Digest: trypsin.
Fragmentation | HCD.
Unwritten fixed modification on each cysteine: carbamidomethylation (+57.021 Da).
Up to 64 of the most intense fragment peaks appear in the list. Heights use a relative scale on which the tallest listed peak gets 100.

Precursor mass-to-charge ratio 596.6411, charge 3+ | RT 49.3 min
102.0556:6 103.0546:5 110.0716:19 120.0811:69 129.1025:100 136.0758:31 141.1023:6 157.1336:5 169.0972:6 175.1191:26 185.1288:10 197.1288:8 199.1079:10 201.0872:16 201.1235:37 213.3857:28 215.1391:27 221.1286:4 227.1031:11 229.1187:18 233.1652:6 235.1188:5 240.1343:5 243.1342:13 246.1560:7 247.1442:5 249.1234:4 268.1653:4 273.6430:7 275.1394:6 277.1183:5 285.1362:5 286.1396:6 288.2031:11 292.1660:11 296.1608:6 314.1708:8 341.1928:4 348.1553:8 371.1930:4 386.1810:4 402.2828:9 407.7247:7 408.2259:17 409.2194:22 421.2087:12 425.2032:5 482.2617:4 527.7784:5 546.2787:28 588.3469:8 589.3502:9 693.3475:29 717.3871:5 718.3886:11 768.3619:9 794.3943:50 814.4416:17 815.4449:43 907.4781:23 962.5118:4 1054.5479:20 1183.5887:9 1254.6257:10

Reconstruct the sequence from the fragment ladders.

The precursor appears at m/z 596.6411 with charge 3+; its neutral mass is 1786.901 Da.

Series: y; read from: C-terminus; start: water plus a proton (19.018):
y1 175.1191: +156.1013 = R
y2 246.1560: +71.0369 = A
y3 409.2194: +163.0634 = Y
y4 546.2787: +137.0593 = H
y5 693.3475: +147.0688 = F
y6 794.3943: +101.0468 = T
y7 907.4781: +113.0838 = L/I
y8 1054.5479: +147.0698 = F
y9 1183.5887: +129.0408 = E
y10 1254.6257: +71.0370 = A
Remaining mass between the last y ion and MH+: 533.28 = a stretch that the mass alone does not identify

Starting from a proton (1.007), the b series reads from the N-terminus:
b2 292.1660: +291.1587 = a gap (could be K + Y, in either order)
b3 421.2087: +129.0427 = E

From b 421.2087, y 1254.6257 and the neutral mass: 113.08 = L/I

Sequence with mass gaps: [291.1587 Da]ELAEFLTFHYAR. I and L are not distinguished.

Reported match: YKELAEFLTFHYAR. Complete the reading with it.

The gap of 291.1587 is YK, calculated 291.158.
Calculated mass 1786.904 Da; observed 1786.901 Da.

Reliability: high, 99%
Explained peaks: 175.1191 y1, 246.1560 y2, 409.2194 y3, 546.2787 y4, 273.6430 y4++, 693.3475 y5, 794.3943 y6, 907.4781 y7, 1054.5479 y8, 527.7784 y8++, 1183.5887 y9, 1254.6257 y10, 292.1660 b2, 421.2087 b3, 275.1394 b2-NH3, 157.1336 int LA-CO, 185.1288 int LA, 197.1288 int LT-H2O, 201.0872 int AE, 215.1391 int LT, 221.1286 int TF-CO, 243.1342 int EL, 249.1234 int TF, 277.1183 int EF, 285.1362 int FH, 296.1608 int ELA-H2O, 314.1708 int ELA, 348.1553 int AEF, 386.1810 int TFH, 102.0556 imm. E, 110.0716 imm. H, 120.0811 imm. F, 136.0758 imm. Y